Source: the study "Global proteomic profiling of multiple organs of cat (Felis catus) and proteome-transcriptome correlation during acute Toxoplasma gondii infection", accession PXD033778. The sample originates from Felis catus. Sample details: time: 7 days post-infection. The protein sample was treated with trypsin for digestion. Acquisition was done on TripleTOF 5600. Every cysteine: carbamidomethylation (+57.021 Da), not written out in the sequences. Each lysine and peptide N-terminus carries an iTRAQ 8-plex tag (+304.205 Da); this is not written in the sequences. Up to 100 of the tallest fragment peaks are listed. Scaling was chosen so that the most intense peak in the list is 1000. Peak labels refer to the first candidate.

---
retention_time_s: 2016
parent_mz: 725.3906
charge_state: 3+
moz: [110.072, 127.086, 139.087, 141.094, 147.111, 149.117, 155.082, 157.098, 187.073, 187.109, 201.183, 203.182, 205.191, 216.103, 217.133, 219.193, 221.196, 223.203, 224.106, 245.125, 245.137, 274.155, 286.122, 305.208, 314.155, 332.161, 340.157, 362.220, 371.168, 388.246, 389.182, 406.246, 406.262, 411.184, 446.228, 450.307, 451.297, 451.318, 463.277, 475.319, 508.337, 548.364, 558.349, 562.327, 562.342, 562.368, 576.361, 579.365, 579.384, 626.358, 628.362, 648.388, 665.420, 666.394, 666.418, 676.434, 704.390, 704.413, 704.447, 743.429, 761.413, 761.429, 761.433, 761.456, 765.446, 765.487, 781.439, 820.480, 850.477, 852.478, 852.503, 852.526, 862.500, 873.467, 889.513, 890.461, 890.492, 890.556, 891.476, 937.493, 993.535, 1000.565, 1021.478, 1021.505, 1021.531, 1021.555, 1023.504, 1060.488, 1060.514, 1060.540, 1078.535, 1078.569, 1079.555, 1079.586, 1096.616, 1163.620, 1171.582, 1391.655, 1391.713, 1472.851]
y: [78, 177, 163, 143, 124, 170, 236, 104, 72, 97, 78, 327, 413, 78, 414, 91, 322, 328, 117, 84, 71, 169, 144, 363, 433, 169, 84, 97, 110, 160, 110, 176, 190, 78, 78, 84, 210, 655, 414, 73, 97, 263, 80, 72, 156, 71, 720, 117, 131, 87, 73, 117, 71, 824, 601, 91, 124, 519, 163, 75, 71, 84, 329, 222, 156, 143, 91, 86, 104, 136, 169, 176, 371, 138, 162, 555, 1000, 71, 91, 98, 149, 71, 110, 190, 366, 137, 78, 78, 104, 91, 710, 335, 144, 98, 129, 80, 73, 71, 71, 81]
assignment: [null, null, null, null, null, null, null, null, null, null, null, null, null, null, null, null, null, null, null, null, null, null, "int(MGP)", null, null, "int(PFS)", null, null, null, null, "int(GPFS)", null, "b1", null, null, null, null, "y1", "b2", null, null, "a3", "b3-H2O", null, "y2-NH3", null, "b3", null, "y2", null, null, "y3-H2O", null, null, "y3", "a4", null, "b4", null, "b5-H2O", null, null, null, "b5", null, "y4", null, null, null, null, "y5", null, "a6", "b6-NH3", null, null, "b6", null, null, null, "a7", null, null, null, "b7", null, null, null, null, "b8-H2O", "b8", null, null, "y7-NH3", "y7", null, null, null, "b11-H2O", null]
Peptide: TGLQGEMGPFSVSQK
Conf.: 0.99
Modifications: only the fixed ones | Chemical formula: C81[13C]14H156N24[15N]2O29S | Theoretical neutral mass: 2173.1663 Da | Precursor mass error: -7.5 ppm | Share of listed intensity explained: 42% | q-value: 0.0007 | Protein match: Titin (TTN, A0ABI8A553) | Protein positions: 4494-4508 | Precursor neutral mass: 2173.150 Da | Order not shown by the fragments: P9-F10